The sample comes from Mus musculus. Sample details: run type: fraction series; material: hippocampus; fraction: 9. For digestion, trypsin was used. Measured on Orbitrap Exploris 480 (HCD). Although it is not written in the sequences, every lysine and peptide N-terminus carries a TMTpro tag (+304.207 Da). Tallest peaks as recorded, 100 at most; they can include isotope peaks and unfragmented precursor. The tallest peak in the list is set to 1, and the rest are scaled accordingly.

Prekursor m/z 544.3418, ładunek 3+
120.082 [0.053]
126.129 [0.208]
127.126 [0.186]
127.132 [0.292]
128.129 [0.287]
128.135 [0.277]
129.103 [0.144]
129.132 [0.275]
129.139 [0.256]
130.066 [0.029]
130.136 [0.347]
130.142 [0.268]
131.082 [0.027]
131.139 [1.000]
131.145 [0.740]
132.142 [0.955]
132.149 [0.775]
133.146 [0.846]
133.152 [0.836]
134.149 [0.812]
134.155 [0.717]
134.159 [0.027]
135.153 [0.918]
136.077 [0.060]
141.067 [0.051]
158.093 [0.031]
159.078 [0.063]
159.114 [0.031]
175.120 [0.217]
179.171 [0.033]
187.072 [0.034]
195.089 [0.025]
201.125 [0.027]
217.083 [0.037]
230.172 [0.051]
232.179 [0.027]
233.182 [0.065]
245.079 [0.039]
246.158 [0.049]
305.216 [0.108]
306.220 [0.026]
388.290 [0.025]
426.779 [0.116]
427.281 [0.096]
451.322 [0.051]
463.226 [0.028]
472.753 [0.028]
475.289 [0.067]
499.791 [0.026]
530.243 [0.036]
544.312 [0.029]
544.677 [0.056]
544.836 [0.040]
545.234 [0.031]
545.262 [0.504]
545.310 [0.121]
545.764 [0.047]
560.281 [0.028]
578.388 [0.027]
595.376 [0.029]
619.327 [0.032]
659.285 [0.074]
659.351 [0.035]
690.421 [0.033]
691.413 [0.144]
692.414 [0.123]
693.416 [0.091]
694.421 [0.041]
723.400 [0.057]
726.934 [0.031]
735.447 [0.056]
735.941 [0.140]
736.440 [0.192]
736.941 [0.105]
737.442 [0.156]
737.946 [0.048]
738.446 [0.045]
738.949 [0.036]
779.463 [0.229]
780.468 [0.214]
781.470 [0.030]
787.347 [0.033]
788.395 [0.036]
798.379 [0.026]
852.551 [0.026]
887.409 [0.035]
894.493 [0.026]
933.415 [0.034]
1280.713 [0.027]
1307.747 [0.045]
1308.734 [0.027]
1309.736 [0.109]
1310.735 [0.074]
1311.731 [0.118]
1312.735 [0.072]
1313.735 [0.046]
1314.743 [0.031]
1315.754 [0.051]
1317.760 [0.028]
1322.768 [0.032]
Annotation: tag reporter = 126.129, tag reporter = 127.126, tag reporter = 127.132, tag reporter = 128.129, tag reporter = 128.135, tag reporter = 129.132, tag reporter = 129.139, tag reporter = 130.136, tag reporter = 130.142, tag reporter = 131.139, tag reporter = 131.145, tag reporter = 132.142, tag reporter = 132.149, tag reporter = 133.146, tag reporter = 133.152, tag reporter = 134.149, tag reporter = 134.155, tag reporter = 134.159, tag reporter = 135.153, cleaved tag = 305.216, cleaved tag iso1 = 306.220, b2^2 = 426.779, b2^2 iso1 = 427.281, y1 = 451.322, y3 = 595.376, y5 = 779.463, y5 iso1 = 780.468, y5 iso2 = 781.470, b2 = 852.551, y6 = 894.493
Best match: KDPSGSK [90%]
Modifications: only the fixed ones
Backbone bonds with an ion: 4 of 6
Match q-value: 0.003
Protein match: Tuftelin-interacting protein 11 (Tfip11, Q9ERA6)
Residues: 228-234
Order not fixed by the main ion series: P3-S4, G5-S6